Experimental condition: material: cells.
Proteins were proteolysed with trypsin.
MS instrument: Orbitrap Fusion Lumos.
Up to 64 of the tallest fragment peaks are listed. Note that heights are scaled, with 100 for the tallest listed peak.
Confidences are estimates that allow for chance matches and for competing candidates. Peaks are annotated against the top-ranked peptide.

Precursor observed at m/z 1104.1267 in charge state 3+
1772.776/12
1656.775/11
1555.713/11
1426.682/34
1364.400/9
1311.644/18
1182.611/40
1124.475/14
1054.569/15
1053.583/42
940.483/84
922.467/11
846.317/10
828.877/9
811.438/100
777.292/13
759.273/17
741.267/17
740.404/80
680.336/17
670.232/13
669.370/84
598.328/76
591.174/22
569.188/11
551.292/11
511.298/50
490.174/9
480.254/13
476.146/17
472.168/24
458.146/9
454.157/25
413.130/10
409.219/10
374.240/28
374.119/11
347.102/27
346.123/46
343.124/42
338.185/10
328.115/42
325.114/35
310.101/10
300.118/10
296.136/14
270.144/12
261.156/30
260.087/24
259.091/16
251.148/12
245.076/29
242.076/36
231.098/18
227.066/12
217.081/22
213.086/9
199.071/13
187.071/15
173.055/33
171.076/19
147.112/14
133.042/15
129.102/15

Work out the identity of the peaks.
y1 +K (147.112), y2 +N (261.156), y3 +L (374.240), y4 +H (511.298), y5 +S (598.328), y6 +A (669.370), y7 +A (740.404), y8 +A (811.438), y9 +E (940.483), y10 +L (1053.583), y11 +E (1182.611), y12 +E (1311.644), y13 +D (1426.682), y14 +E (1555.713), y15 +T (1656.775), y15^2 (828.877), b2 +DG (173.055), b3 +S (260.087), b5 +TE (490.174), b8 +DTA (777.292), y1-H2O (129.102), y9-H2O (922.467), b3-H2O (242.076), b4-H2O (343.124), b5-H2O (472.168), b8-H2O (759.273), b9-H2O (846.317), int. GE (187.071), int. DT-H2O (199.071), int. TE-H2O (213.086), int. DT (217.081), int. ED-H2O (227.066), int. TE (231.098), int. ED (245.076), int. HL (251.148), int. EE (259.091), int. ASH (296.136), int. TED-H2O (328.115), int. SHL (338.185), int. TED (346.123), int. C[+57.0215]GE (347.102), int. EED (374.119), int. ASHL (409.219), int. C[+57.0215]GEE (476.146), immonium C(cam) (133.042)

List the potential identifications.
DGSTEDTASSLC[+57.0215]GEEDTEDEELEAAASHLNK (prob. 0.99)